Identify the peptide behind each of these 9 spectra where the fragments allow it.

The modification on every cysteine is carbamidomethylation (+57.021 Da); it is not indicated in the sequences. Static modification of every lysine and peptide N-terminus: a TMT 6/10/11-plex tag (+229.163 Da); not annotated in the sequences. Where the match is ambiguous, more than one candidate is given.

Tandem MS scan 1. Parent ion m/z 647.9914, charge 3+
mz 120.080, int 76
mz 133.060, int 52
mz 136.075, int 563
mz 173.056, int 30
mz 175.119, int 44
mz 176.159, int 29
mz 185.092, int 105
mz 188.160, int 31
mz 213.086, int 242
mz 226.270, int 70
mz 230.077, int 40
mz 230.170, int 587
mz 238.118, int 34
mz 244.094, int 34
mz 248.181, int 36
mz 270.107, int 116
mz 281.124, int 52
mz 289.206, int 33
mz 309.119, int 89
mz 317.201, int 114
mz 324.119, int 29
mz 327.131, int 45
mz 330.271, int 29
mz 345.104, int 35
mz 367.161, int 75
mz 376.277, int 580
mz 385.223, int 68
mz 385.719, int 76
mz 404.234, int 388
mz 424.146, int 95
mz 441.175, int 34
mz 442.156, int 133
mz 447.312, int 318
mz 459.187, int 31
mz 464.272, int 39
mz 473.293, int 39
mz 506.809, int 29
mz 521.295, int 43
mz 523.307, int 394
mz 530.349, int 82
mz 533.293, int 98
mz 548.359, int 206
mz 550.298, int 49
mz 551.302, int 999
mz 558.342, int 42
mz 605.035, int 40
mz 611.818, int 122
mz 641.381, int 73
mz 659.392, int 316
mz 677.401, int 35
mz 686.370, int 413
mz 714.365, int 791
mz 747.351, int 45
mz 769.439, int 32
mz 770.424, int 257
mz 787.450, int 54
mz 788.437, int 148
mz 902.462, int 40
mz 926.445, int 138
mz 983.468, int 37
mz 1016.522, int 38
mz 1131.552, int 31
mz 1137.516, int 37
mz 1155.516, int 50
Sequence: SSFYPDGGDQE[Dehydrated]TAK 80% / SSFYPDGGDQET[Dehydrated]AK 10%
Explained peaks for the first candidate: 120.080 -> imm F; 136.075 -> imm Y; 173.056 -> int(DG); 185.092 -> int(PD-CO); 213.086 -> int(PD); 230.077 -> int(DGG); 230.170 -> tag ion; 244.094 -> int(DQ); 270.107 -> int(PDG); 289.206 -> a1; 317.201 -> b1; 327.131 -> int(PDGG); 345.104 -> int(DGGD); 376.277 -> y1; 385.223 -> y5-H2O++; 385.719 -> y5-NH3++; 404.234 -> b2; 442.156 -> int(PDGGD); 447.312 -> y2; 523.307 -> a3; 530.349 -> y3-H2O; 533.293 -> b3-H2O; 548.359 -> y3; 551.302 -> b3; 641.381 -> y4-H2O; 659.392 -> y4; 686.370 -> a4; 714.365 -> b4; 769.439 -> y5-H2O; 770.424 -> y5-NH3; 787.450 -> y5; 926.445 -> b6; 983.468 -> b7; 1016.522 -> y8; 1131.552 -> y9; 1155.516 -> b9

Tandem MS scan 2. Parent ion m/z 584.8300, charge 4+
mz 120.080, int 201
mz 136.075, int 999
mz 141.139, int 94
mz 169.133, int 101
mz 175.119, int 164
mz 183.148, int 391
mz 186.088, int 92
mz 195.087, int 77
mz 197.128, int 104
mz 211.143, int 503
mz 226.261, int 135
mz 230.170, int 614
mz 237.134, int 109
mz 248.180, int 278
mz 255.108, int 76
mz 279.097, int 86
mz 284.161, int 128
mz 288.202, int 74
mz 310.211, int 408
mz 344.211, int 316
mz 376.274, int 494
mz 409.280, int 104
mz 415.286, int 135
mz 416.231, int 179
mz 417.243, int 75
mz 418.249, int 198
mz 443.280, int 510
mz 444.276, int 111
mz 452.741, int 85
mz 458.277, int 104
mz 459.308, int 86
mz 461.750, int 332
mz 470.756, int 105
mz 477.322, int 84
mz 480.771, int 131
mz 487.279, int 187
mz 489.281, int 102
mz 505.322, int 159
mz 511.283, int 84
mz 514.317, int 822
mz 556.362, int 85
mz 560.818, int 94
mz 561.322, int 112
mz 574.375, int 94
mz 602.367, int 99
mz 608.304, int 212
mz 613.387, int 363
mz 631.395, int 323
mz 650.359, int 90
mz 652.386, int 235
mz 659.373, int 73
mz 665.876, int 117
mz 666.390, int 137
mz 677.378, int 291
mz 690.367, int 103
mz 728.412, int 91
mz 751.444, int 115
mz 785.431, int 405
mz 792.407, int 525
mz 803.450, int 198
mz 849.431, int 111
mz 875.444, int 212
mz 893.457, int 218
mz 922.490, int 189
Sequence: NVAYDTLPIVVHGN[Ammonia-loss]GPTK 75%
Explained peaks: 136.075 -> imm Y; 183.148 -> int(LP-CO); 195.087 -> int(HG); 211.143 -> int(LP); 230.170 -> tag ion; 237.134 -> int(VH); 279.097 -> int(YD); 310.211 -> int(PIV); 344.211 -> b1; 376.274 -> y1; 409.280 -> int(PIVV); 415.286 -> a2; 443.280 -> b2; 452.741 -> y7-H2O++; 459.308 -> y2-H2O; 461.750 -> y7++; 477.322 -> y2; 511.283 -> y8++; 514.317 -> b3; 556.362 -> y3-H2O; 560.818 -> y9++; 561.322 -> y9++ isotope; 574.375 -> y3; 613.387 -> y4-H2O; 631.395 -> y4; 659.373 -> b4-H2O; 677.378 -> b4; 728.412 -> y5; 785.431 -> y6; 792.407 -> b5; 875.444 -> b6-H2O; 893.457 -> b6; 922.490 -> y7

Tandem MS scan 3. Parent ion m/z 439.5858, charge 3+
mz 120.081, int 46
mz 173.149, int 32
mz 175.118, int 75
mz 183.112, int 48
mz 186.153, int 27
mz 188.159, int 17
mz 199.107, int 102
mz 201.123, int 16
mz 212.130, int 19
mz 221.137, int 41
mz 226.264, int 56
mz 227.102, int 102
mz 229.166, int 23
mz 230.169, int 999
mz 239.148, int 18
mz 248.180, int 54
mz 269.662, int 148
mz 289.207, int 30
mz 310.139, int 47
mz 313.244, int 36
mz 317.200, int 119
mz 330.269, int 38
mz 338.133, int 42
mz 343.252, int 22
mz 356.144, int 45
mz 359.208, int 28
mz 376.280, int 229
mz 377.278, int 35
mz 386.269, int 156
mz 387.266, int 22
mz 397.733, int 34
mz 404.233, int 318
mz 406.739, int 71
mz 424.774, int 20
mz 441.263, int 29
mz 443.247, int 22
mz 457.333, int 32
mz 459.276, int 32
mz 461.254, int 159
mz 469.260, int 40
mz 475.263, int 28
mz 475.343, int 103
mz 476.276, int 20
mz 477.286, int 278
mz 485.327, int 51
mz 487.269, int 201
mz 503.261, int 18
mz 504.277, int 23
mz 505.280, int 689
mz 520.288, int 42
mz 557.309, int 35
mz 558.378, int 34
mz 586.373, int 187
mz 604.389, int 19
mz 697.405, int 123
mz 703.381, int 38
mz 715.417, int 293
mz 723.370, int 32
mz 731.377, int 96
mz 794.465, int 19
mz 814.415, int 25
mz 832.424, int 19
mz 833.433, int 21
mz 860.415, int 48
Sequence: not identified

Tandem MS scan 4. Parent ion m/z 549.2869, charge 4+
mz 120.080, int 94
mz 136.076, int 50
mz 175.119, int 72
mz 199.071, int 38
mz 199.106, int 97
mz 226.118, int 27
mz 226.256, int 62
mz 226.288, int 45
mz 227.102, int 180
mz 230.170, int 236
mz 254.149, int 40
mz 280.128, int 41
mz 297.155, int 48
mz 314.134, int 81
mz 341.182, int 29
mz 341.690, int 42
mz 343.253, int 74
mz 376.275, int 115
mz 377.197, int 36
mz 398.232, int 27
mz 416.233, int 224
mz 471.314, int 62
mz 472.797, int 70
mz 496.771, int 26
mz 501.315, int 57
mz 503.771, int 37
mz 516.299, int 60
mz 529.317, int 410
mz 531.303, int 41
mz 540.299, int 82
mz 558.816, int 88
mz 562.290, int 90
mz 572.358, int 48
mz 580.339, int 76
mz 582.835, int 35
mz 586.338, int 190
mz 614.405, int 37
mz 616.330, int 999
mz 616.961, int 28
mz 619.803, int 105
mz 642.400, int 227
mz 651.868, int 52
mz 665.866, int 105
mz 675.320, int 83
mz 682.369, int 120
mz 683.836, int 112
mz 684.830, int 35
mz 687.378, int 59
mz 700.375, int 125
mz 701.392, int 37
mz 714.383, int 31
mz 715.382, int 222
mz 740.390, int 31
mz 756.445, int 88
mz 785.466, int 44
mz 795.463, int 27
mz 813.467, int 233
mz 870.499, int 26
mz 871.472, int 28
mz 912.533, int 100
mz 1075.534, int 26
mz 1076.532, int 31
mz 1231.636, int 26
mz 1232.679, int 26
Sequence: LQDEIQN[Deamidated]MKEEMAR 98%
Explained peaks: 175.119 -> y1; 230.170 -> tag ion; 343.253 -> b1; 377.197 -> y3; 471.314 -> b2; 496.771 -> y6++; 562.290 -> y7++; 586.338 -> b3; 619.803 -> y8++; 675.320 -> y9-NH3++; 683.836 -> y9++; 715.382 -> b4; 740.390 -> y10++

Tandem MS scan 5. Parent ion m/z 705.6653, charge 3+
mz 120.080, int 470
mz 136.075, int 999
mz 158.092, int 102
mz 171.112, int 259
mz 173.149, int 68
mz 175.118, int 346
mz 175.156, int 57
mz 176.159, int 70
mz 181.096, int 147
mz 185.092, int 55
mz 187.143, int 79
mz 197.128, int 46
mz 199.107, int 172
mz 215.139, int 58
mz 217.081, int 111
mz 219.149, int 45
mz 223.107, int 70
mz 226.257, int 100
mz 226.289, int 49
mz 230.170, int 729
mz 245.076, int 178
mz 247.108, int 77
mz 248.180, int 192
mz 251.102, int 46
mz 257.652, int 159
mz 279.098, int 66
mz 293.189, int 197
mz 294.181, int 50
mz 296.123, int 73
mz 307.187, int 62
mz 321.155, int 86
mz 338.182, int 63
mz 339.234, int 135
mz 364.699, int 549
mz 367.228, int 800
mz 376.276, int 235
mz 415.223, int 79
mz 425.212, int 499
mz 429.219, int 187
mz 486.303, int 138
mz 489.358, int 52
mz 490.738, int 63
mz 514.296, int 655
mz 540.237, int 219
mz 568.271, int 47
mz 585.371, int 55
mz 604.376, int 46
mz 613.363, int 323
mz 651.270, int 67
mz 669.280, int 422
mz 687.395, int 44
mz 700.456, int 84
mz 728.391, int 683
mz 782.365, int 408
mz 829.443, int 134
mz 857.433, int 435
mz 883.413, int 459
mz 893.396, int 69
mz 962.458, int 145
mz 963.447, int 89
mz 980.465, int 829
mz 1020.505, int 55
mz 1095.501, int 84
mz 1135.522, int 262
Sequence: HFVDEYDPTIEDSYR 99%
Explained peaks: 120.080 -> imm F; 136.075 -> imm Y; 158.092 -> y1-NH3; 171.112 -> int(PT-CO); 175.118 -> y1; 181.096 -> int(PT-H2O); 187.143 -> int(TI-CO); 197.128 -> int(TI-H2O); 199.107 -> int(PT); 215.139 -> int(TI); 217.081 -> int(DE-CO); 223.107 -> int(SY-CO); 230.170 -> tag ion; 245.076 -> int(DE); 251.102 -> int(SY); 257.652 -> b2++; 279.098 -> int(YD); 307.187 -> b3++; 321.155 -> y2-NH3; 338.182 -> y2; 339.234 -> a1; 364.699 -> b4++; 367.228 -> b1; 425.212 -> y3; 429.219 -> b5++; 486.303 -> a2; 490.738 -> y8++; 514.296 -> b2; 540.237 -> y4; 568.271 -> b7++; 585.371 -> a3; 613.363 -> b3; 651.270 -> y5-H2O; 669.280 -> y5; 728.391 -> b4; 782.365 -> y6; 829.443 -> a5; 857.433 -> b5; 883.413 -> y7; 962.458 -> y8-H2O; 963.447 -> y8-NH3; 980.465 -> y8; 1020.505 -> b6; 1095.501 -> y9; 1135.522 -> b7

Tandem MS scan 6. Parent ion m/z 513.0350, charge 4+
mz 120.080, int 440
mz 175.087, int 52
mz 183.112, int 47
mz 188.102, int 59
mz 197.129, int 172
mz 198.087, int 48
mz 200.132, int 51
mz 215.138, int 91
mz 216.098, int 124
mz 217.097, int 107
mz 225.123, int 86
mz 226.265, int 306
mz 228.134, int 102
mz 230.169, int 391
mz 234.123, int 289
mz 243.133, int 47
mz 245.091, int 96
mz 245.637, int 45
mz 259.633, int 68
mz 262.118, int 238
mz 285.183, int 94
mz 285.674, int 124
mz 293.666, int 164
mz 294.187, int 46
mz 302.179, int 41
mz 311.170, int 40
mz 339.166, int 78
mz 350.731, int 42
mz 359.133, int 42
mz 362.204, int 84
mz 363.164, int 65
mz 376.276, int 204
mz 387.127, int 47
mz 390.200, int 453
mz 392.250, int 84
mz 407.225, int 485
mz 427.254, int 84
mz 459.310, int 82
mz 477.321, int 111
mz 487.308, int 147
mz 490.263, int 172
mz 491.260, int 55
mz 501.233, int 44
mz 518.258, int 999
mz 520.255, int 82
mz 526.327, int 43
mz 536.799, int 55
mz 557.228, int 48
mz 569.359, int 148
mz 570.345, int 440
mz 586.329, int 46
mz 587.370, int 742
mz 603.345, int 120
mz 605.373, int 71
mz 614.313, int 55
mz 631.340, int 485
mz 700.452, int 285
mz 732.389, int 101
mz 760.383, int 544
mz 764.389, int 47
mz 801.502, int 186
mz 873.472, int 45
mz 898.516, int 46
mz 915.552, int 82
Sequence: none found

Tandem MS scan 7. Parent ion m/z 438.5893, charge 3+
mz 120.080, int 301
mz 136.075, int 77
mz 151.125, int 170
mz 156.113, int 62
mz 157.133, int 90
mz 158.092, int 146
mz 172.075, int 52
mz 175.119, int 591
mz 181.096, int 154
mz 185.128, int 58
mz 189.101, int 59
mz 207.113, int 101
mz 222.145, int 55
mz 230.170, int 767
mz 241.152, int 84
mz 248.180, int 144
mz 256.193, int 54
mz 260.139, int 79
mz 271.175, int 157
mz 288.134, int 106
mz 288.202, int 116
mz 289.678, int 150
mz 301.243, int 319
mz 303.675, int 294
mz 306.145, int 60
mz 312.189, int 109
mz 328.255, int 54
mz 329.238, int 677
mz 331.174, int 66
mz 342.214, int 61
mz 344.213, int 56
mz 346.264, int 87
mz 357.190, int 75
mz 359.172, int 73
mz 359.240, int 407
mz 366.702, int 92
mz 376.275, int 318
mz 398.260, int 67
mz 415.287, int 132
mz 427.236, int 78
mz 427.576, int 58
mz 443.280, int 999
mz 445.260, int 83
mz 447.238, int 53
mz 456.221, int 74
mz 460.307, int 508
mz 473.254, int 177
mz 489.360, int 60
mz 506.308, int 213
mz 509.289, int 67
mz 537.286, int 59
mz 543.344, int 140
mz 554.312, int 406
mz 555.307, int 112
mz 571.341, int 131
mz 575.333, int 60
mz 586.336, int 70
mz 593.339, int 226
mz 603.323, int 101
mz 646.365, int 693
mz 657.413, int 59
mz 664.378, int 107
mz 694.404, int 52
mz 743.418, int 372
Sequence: unknown

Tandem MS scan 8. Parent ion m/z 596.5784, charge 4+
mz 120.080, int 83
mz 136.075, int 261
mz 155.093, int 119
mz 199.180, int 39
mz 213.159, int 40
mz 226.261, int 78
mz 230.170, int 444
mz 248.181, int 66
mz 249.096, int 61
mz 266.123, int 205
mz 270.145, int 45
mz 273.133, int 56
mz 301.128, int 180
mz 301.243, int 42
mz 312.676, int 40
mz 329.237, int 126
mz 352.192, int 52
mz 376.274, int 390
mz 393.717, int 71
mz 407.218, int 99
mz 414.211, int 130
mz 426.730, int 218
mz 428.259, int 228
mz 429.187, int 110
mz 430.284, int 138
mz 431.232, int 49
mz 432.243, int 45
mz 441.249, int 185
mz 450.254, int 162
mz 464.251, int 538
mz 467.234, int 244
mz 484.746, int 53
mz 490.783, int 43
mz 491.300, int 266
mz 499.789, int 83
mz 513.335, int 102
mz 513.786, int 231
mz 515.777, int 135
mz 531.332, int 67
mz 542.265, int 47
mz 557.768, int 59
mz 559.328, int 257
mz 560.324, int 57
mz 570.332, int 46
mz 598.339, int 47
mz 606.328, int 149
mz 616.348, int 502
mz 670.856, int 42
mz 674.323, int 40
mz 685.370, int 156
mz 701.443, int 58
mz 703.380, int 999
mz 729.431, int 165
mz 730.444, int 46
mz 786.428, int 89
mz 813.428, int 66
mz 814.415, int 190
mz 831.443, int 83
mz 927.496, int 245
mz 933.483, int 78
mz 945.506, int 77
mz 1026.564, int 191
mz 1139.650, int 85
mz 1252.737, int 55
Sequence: not identified

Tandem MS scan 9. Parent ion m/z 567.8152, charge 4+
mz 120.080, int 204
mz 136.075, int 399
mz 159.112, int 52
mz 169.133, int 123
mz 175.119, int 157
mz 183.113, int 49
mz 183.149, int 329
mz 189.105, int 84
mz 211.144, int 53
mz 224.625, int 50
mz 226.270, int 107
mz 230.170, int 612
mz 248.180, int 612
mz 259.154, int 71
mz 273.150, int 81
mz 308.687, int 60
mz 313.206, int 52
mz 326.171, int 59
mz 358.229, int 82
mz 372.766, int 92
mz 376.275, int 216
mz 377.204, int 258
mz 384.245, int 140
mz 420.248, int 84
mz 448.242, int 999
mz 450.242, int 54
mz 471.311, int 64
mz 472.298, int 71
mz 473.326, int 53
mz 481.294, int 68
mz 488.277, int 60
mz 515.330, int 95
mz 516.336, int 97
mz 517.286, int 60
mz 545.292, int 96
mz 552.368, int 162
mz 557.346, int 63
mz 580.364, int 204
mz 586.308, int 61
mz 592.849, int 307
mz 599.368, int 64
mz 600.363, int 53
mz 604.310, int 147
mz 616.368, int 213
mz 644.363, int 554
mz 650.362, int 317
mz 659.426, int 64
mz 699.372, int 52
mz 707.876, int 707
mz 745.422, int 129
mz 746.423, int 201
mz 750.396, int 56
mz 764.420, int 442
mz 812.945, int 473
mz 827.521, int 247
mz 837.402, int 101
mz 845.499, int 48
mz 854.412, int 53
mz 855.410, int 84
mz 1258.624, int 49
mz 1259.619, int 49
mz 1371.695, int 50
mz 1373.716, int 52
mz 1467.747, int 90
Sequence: M[Oxidation]APVPLDDSNRPASLT[Dehydrated]K 50% / M[Oxidation]APVPLDDSNRPAS[Dehydrated]LTK 35%
Explained peaks for the first candidate: 183.149 -> int(PL-CO); 211.144 -> int(PL); 230.170 -> tag ion; 326.171 -> int(PLD); 376.275 -> y1; 377.204 -> b1; 384.245 -> b2-CH4SO; 420.248 -> a2; 448.242 -> b2; 481.294 -> b3-CH4SO; 545.292 -> b3; 580.364 -> b4-CH4SO; 592.849 -> y9++; 616.368 -> a4; 644.363 -> b4; 650.362 -> y10++; 659.426 -> y4; 707.876 -> y11++; 764.420 -> y12++; 812.945 -> y13++; 827.521 -> y6

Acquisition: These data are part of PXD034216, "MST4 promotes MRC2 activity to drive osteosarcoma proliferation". Source species: Homo sapiens. Conditions of this sample: strain: SaOS-2; material: osteosarcoma cells; tmt mix: MST4 overexpression and empty vector control, three replicates each. Digestion: trypsin. Fragmentation by HCD; spectra measured on Orbitrap Fusion.